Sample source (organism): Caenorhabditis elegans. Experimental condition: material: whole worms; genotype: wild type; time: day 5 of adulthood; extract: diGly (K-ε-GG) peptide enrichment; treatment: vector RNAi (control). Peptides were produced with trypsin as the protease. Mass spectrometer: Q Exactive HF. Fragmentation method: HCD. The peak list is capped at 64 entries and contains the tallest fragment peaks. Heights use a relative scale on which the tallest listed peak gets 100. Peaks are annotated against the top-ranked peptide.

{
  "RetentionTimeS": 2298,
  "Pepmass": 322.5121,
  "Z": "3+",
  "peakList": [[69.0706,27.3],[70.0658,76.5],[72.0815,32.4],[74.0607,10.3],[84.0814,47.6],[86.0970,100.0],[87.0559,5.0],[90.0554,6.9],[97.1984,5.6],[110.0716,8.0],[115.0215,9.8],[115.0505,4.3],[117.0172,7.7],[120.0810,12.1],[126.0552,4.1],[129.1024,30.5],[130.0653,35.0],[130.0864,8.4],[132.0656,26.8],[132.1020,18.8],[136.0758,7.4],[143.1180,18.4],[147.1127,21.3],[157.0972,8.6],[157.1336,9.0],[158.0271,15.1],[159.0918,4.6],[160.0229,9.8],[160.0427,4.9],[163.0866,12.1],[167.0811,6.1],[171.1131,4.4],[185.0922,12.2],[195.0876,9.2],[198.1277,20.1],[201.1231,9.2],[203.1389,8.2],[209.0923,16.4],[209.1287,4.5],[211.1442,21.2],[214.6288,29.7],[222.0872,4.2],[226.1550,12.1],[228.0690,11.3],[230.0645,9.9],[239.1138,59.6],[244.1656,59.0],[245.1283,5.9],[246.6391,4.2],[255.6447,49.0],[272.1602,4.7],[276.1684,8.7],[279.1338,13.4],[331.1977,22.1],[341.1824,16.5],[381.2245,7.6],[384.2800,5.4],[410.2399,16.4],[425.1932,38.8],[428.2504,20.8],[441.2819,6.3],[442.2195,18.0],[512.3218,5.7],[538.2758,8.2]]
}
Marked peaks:
| m/z | ion |
|---|---|
| 70.0658 | imm. P |
| 74.0607 | y1^2 |
| 84.0814 | imm. K-NH3 |
| 86.0970 | imm. L/I |
| 110.0716 | imm. H |
| 129.1024 | y1-H2O |
| 130.0864 | y1-NH3 |
| 147.1127 | y1 |
| 157.0972 | y3-H2O^2 |
| 159.0918 | imm. W |
| 167.0811 | internal PS-H2O |
| 185.0922 | internal PS |
| 211.1442 | internal IP |
| 214.6288 | y4^2 |
| 226.1550 | y2-H2O |
| 239.1138 | b2 |
| 244.1656 | y2 |
| 331.1977 | y3 |
| 410.2399 | y4-H2O |
| 425.1932 | b3 |
| 428.2504 | y4 |
| 538.2758 | b4 |
Match: THWIPSPK (98%)
Modifications: none
Chemical formula: C46H68N12O11
Monoisotopic mass: 964.5131 Da
Mass error: +1.5 ppm
Backbone bonds with an ion: 6 of 7
Protein: fumarate reductase (NADH) (CELE_F48E8.3, Q09567)
Residues: 126-133
Species: Caenorhabditis elegans
Measured neutral mass: 964.514 Da
Residues whose order the peaks leave open: T1-H2